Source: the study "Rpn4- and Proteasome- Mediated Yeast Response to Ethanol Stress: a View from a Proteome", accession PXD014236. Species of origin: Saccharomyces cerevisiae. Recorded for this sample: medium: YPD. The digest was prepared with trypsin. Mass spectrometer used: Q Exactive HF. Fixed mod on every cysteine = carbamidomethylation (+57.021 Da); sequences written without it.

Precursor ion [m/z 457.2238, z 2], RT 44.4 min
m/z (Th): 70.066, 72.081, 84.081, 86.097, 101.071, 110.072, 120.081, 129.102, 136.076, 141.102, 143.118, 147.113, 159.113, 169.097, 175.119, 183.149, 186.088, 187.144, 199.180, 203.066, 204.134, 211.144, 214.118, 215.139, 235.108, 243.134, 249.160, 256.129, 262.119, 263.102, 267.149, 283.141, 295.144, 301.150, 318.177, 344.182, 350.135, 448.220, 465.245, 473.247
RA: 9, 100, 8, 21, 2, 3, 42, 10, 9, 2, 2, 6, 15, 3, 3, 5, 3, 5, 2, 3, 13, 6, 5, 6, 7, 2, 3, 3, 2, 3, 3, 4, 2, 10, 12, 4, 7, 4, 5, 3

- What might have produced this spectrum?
  VSDFFNGK
Estimated probability: 0.95

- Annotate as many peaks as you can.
  72.081  imm. V
84.081  imm. K-NH3
120.081  imm. F
129.102  y1-H2O
147.113  y1
159.113  a2
169.097  b2-H2O
203.066  internal-SD
204.134  y2
235.108  internal-DF-CO
262.119  internal-FN
263.102  internal-DF
267.149  internal-FF-CO
295.144  internal-FF
301.150  y3-NH3
318.177  y3
350.135  internal-SDF
448.220  parent-H2O^2
465.245  y4

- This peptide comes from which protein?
  Heat shock protein SSA4 (SSA4, P22202), residues 348 to 355 (shared; other genes: 1).